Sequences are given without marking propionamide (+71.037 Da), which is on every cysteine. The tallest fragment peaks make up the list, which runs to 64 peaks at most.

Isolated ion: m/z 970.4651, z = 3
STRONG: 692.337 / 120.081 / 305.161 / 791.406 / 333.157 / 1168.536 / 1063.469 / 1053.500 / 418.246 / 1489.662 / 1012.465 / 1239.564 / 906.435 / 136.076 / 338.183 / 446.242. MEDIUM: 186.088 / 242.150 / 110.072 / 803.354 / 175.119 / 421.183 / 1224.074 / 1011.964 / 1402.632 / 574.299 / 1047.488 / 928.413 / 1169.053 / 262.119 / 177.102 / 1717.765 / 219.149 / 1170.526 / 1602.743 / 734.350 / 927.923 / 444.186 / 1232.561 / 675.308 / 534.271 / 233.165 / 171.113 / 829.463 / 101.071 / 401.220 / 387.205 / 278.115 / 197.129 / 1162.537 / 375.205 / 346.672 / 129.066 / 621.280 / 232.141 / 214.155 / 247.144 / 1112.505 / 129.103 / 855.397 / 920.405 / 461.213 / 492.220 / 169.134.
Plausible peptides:
  AGGFIQIEAPAHDISYADFDVPQEYR - very strong, 99%
Modified residues: none; Formula: C132H189N33O42; Theoretical neutral mass: 2908.3668 Da; Bonds covered: 20 of 25; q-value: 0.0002; Observed mass: 2908.373 Da; Order taken from the database: A1-G2, I7-E8, P10-A11, P22-E24
Peaks accounted for: 101.071 a2; 110.072 H immonium; 120.081 F immonium; 129.066 b2; 136.076 Y immonium; 169.134 int VP-CO; 175.119 y1; 186.088 b3; 197.129 int VP; 214.155 int IQ-CO; 242.150 int IQ; 262.119 int GGF; 305.161 a4; 333.157 b4; 338.183 y2; 346.672 y5++; 375.205 int GGFI; 387.205 y6-H2O++; 418.246 a5; 421.183 int PAHD; 446.242 b5; 534.271 int PAHDI; 574.299 b6; 675.308 y5-NH3; 692.337 y5; 791.406 y6; 906.435 y7; 927.923 y15++; 1011.964 y17++; 1012.465 y17++ isotope; 1047.488 y18++; 1053.500 y8; 1168.536 y9; 1224.074 y21-NH3++; 1239.564 y10; 1402.632 y11; 1489.662 y12; 1602.743 y13; 1717.765 y14

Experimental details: Proteins were digested with trypsin. Mass spectrometer: Q Exactive.